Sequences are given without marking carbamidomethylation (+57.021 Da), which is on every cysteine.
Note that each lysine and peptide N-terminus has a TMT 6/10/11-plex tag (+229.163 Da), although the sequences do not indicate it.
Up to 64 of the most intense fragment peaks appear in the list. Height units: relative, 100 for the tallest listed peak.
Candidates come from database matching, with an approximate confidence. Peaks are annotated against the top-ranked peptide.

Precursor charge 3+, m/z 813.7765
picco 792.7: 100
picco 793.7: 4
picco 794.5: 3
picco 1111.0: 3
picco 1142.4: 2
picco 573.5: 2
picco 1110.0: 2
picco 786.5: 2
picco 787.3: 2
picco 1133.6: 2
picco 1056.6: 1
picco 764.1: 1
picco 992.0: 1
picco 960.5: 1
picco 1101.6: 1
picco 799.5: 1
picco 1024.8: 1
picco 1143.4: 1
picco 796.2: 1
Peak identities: y7++ 573.5
Top hit: VEGAFATIM[Oxidation]EWANEIKR, probability 60%
Neutral mass: 2438.308 Da

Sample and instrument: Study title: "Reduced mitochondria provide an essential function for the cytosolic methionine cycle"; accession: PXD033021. The sample comes from Paratrimastix pyriformis. Experimental condition: material: cells; tmt channels: differential centrifugation subcellular fractions (LOPIT). Proteolysis was carried out with trypsin. MS instrument: Orbitrap Fusion | fragmentation: CID. The fragment scans are low resolution (about ±0.5 m/z).